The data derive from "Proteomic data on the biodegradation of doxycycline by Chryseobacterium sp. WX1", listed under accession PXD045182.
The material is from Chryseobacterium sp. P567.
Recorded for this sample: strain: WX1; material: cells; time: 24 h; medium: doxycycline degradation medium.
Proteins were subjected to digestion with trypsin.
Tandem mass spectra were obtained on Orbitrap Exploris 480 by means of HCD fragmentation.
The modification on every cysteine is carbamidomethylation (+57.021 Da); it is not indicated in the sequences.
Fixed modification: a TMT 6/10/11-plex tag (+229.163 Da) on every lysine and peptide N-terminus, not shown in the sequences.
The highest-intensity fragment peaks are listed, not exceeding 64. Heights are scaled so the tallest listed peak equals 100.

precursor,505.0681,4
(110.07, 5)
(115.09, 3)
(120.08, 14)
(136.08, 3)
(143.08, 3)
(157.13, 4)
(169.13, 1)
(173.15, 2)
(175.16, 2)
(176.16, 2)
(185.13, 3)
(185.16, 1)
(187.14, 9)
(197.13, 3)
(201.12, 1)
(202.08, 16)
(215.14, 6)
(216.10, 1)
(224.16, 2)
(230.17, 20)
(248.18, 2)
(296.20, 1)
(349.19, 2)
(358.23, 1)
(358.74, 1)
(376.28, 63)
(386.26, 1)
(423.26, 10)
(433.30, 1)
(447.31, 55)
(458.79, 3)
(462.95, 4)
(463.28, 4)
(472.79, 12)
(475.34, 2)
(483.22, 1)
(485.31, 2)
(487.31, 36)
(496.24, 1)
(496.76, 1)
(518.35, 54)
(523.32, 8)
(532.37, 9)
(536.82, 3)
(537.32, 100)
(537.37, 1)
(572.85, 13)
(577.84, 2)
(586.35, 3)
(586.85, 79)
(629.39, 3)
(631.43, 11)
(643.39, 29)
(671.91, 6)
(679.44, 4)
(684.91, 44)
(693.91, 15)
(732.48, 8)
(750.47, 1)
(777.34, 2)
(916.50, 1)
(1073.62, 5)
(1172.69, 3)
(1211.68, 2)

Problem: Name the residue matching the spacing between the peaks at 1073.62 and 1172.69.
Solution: Spacing 99.07 -> valine (V), residue mass 99.07.

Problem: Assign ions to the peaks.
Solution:
- 376.28: y1 +K
- 447.31: y2 +A
- 224.16: y2(2+)
- 518.35: y3 +A
- 631.43: y4 +L
- 732.48: y5 +T
- 358.74: b2(2+) +KE
- 423.26: b3(2+) +E
- 472.79: b4(2+) +V
- 1073.62: b5 +E
- 537.32: b5(2+)
- 1172.69: b6 +V
- 586.85: b6(2+)
- 643.39: b7(2+) +I
- 693.91: b8(2+) +T
- 358.23: y5-NH3(2+)
- 577.84: b6-H2O(2+)
- 684.91: b8-H2O(2+)
- 115.09: int(AA-CO)
- 143.08: int(AA)
- 157.13: int(LA-CO)
- 185.13: int(LA)
- 187.14: int(IT-CO)
- 197.13: int(IT-H2O)
- 215.14: int(IT)
- 230.17: intact tag

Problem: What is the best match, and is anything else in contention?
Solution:
#1 KEEVEVITLAAK	99%

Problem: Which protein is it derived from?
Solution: Multidrug-efflux transporter (EU348_21540, A0A411DTA5, Chryseobacterium indologenes), residues 350 to 361.

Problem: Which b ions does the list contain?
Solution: b2, b3, b4, b5, b6, b7 and b8.

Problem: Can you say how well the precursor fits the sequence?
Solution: Referenced to the computed m/z of 505.0683, the error is -0.3 ppm.

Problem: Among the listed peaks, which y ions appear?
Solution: y1, y2, y3, y4 and y5.